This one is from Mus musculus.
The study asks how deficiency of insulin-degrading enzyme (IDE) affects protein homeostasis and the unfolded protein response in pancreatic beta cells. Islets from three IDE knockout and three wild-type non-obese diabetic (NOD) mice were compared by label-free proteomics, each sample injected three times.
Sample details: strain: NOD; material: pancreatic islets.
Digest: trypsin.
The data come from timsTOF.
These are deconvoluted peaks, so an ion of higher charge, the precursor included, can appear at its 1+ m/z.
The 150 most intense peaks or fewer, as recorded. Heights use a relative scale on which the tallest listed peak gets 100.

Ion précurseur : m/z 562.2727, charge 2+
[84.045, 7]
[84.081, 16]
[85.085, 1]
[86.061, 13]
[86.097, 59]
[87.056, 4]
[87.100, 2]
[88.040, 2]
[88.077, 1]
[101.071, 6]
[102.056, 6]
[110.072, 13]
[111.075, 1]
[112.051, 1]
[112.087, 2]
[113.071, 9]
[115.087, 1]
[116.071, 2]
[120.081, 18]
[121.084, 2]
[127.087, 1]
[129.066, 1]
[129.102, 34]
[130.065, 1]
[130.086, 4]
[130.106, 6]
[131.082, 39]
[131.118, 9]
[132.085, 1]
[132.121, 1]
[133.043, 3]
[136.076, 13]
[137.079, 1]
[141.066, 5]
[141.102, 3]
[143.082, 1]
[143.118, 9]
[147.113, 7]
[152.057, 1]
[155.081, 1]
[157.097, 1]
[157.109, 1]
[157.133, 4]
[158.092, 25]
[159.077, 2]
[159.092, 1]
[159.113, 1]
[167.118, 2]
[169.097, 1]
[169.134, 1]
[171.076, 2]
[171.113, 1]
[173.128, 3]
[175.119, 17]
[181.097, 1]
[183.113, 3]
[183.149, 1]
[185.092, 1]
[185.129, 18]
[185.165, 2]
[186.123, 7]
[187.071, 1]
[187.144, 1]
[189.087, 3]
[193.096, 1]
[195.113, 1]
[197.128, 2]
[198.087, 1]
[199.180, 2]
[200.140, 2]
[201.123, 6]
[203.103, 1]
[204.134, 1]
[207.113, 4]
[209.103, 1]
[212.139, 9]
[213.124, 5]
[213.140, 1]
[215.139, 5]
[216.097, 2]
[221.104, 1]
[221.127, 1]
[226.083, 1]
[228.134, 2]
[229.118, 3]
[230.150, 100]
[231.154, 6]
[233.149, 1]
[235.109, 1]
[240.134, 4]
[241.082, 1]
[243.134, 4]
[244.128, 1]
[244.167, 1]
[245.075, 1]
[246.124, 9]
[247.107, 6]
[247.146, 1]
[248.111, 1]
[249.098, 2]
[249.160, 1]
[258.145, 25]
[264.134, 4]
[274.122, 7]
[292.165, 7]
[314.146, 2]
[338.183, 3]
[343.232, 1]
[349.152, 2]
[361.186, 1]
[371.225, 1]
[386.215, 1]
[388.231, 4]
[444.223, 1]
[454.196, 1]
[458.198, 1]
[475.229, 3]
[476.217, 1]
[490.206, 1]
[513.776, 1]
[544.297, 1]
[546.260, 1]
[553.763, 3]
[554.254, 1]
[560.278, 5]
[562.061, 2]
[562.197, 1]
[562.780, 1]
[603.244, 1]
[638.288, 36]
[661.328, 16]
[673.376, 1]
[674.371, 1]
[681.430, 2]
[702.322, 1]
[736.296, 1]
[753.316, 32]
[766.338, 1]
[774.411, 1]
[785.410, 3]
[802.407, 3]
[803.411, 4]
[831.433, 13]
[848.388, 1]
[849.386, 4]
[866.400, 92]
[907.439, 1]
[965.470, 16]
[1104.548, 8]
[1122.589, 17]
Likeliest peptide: (cam)-TVIDYNGER [probable, 85%]
Modified residues: carbamidomethylation on the N-terminus | Intensity explained: 56% | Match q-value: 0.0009 | Protein match: Protein disulfide-isomerase (P4hb, P09103) | Neutral mass: 1122.531 Da | Order taken from the database: G7-E8
What each peak is:
imm E-H2O	84.045
imm L/I	86.097
imm N	87.056
imm L/I 13C	87.100
imm D	88.040
imm E	102.056
imm R-NH3	112.087
a1	131.082
a1 13C	132.085
imm Y	136.076
imm Y 13C	137.079
y1-H2O	157.109
y1-NH3	158.092
b1	159.077
y1	175.119
GE internal	187.071
ID-CO internal	201.123
ID internal	229.118
a2	230.150
a2 13C	231.154
b2-H2O	240.134
b2	258.145
a3	343.232
y3	361.186
b3	371.225
y4-NH3	458.198
y4	475.229
prec-NH3²⁺	553.763
y5	638.288
y6-NH3	736.296
y6	753.316
y7-H2O	848.388
y7	866.400
y8	965.470